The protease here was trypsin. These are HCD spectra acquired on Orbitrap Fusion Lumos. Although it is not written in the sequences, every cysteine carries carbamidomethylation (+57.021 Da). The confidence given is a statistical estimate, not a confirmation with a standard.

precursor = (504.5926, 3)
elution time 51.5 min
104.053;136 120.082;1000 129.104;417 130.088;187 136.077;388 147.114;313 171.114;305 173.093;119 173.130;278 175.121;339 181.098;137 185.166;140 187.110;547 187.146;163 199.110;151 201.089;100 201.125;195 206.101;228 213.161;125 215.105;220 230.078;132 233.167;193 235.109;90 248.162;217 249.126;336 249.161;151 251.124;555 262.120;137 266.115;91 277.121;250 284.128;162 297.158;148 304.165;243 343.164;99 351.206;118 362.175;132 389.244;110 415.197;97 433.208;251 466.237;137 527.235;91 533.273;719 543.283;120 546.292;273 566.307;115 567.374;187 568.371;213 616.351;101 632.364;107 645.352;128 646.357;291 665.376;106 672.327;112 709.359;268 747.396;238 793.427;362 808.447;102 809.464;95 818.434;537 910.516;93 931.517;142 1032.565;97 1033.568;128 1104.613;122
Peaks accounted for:
mz,ion
147.114,y1+
389.244,y3+
632.364,y5+
747.396,y6+
818.434,y7+
931.517,y8+
1032.565,y9+
129.104,y1-H2O+
130.088,y1-NH3+
251.124,a2+
104.053,immonium M
120.082,immonium F
1033.568,y9+ iso1
Proposed peptide: MFEATIADDKLEK picked at isotope +1
How sure: 0.99
Molecular formula: C66H107N15O23S; Monoisotopic mass: 1509.7385 Da; Share of listed intensity explained: 29%; Bond coverage: 7 of 12; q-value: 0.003